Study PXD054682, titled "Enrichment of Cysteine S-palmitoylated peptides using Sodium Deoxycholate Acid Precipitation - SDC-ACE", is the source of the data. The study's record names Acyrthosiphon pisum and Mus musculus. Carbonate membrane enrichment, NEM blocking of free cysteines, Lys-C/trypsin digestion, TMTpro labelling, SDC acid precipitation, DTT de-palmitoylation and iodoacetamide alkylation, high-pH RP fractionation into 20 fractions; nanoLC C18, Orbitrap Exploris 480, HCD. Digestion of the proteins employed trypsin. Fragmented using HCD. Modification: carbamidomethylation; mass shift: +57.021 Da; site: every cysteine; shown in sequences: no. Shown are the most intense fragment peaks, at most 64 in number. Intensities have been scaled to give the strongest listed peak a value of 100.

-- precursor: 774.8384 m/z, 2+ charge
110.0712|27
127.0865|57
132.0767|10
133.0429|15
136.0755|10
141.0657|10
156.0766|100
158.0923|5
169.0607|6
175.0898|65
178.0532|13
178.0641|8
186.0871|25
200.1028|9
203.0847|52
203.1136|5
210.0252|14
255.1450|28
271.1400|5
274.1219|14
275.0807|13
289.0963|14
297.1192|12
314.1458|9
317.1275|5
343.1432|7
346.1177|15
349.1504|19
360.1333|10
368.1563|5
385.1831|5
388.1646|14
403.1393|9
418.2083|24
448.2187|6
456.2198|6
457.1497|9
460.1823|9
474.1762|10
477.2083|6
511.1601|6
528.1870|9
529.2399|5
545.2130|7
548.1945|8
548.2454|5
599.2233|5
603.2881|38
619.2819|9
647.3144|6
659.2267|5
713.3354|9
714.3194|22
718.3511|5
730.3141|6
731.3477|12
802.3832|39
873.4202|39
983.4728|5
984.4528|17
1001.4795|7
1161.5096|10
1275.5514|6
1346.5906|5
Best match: AMANCQAAQGQYVH [99%]
Modified residues: only the fixed ones | Chemical formula: C63H97N21O21S2 | Precursor mass error: +0.8 ppm | Bonds covered: 11 of 13 | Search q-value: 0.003 | Protein match: Fructose-bisphosphate aldolase B (Aldob, Q91Y97) | Location: 332-345 | Species: Mus musculus | Order taken from the database: A1-M2, G10-Q11
Peak annotations:
* 110.07 = imm H
* 133.04 = imm C(cam)
* 136.08 = imm Y
* 156.08 = y1
* 158.09 = int(AN-28)
* 175.09 = a2
* 186.09 = int(AN)
* 200.10 = int(QA)
* 203.08 = b2
* 255.15 = y2
* 271.14 = int(QAA)
* 274.12 = b3
* 275.08 = int(NC)
* 289.10 = int(CQ)
* 314.15 = int(QGQ)
* 317.13 = int(MAN)
* 346.12 = int(ANC)
* 349.15 = int(GQY)
* 360.13 = int(CQA)
* 385.18 = int(AQGQ)
* 388.16 = b4
* 403.14 = int(NCQ)
* 418.21 = y3
* 448.22 = int(GQYV)
* 474.18 = int(ANCQ)
* 477.21 = int(QGQY)
* 529.24 = y4-17
* 548.19 = b5
* 603.29 = y5
* 659.23 = b6-17
* 714.32 = y6-17
* 731.35 = y6
* 802.38 = y7
* 873.42 = y8
* 984.45 = y9-17
* 1001.48 = y9
* 1161.51 = y10
* 1275.55 = y11
* 1346.59 = y12